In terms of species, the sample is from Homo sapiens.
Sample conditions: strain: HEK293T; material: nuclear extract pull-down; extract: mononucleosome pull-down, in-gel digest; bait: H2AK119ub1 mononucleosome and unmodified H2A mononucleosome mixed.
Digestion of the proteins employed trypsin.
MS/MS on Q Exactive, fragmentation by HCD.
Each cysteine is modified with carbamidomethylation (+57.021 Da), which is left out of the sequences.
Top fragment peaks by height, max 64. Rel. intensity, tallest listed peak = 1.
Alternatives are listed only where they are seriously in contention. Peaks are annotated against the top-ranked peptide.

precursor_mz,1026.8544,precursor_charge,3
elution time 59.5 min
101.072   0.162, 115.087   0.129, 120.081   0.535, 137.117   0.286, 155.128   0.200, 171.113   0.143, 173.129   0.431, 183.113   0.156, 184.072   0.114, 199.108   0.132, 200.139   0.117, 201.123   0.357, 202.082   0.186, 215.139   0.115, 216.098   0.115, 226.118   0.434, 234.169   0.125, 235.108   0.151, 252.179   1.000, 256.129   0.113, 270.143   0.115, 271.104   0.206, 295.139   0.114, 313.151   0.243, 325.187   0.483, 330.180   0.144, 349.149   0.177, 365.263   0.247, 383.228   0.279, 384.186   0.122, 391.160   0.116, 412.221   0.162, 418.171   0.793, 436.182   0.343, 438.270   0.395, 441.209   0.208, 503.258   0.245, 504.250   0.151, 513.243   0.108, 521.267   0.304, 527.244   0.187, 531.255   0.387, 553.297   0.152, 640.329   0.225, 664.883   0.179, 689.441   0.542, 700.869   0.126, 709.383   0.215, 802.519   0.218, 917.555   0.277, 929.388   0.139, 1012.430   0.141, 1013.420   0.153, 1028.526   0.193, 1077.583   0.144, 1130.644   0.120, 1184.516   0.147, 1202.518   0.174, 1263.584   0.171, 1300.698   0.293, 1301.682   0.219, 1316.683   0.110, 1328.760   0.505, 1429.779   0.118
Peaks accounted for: y1 +K[+8.0142] 155.13 | y2 +P 252.18 | y3 +I 365.26 | y6 +PQV 689.44 | y7 +L 802.52 | y8 +D 917.56 | y10 +NV 1130.64 | y12 +PT 1328.76 | y12++ 664.88 | b2 +FS 235.11 | b3 +N 349.15 | b4 +S 436.18 | y1-H2O 137.12 | y2-H2O 234.17 | b4-H2O 418.17 | b5-H2O 531.26 | int. ATP 270.14 | int. PQS-H2O 295.14 | int. PQS 313.15 | int. PQV 325.19 | int. NSIP 412.22 | int. LPQV 438.27 | int. PQSQ 441.21 | int. PTNVD 527.24 | int. PTNVDL 640.33 | imm Q 101.07 | imm F 120.08
Top hit: FSNSIPQSQTGNSETATPTNVDLPQVIPK[+8.0142]
Match probability: 90%
Elemental formula: C126[13C]6H212N34[15N]2O48; Precursor error: +0.6 ppm; Share of listed intensity explained: 56%; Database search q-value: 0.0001; Protein match: 28S rRNA (cytosine(4447)-C(5))-methyltransferase (NOP2, P46087); Taxon: Homo sapiens; Precursor neutral mass: 3077.541 Da; Order taken from the database: F1-S2, I5-T17, P18-T19, N20-V21, P24-V26